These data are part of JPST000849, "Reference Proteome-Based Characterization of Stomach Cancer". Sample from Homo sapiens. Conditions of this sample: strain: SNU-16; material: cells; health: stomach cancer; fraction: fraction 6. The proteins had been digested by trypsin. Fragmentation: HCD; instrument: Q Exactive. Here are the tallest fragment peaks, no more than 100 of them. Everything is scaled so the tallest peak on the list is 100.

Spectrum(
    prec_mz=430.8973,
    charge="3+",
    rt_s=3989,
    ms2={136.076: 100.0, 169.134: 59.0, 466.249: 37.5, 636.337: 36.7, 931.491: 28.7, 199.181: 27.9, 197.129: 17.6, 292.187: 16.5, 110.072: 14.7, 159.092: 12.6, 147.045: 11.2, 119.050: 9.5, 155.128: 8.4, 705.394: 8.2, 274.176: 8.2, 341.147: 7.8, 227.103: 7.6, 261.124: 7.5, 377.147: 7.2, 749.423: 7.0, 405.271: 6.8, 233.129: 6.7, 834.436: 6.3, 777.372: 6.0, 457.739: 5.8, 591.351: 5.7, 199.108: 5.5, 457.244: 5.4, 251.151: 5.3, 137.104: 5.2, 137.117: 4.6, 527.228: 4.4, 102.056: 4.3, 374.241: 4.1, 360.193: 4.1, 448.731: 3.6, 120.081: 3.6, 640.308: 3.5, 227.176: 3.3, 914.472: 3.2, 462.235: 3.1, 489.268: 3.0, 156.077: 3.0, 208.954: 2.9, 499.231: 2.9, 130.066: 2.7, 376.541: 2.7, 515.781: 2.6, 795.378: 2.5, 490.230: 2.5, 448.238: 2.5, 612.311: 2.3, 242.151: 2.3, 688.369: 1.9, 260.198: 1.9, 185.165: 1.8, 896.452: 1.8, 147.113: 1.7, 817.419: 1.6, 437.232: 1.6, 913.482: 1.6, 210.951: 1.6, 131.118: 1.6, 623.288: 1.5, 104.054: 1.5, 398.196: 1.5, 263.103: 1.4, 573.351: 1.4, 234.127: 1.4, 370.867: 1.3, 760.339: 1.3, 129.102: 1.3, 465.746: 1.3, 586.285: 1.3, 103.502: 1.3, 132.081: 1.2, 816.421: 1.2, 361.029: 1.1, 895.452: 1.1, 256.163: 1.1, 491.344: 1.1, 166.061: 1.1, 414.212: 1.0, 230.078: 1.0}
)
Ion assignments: y1 at 155.128, y2 at 292.187, y3 at 405.271, y4 at 591.351, y5 at 705.394, y6 at 834.436, y7 at 931.491, y7++ at 466.249, y8++ at 515.781, y9+++ at 376.541, b2 at 261.124, b3 at 360.193, b4 at 457.244, b5 at 586.285, y1-H2O at 137.117, y2-H2O at 274.176, y5-NH3 at 688.369, y6-H2O at 816.421, y7-H2O at 913.482, y7-NH3 at 914.472, y7-NH3++ at 457.739, a2 at 233.129, PV-CO internal at 169.134, PV internal at 197.129, PE-CO internal at 199.108, PE internal at 227.103, LH internal at 251.151, PEN internal at 341.147, NWL internal at 414.212, WLH internal at 437.232, PENW internal at 527.228, PENWL internal at 640.308, PENWLH internal at 777.372, immonium E at 102.056, immonium H at 110.072, immonium Y at 136.076, immonium W at 159.092
Proposed peptide: YPVPENWLHK[Label:13C(6)15N(2)] (99%)
Elemental formula: C56[13C]6H87N13[15N]2O15; Intensity explained: 70%; Protein match: Flap endonuclease 1 (FEN1, P39748); Protein's organism: Homo sapiens; Neutral mass: 1289.670 Da; Residues the ladder does not order: none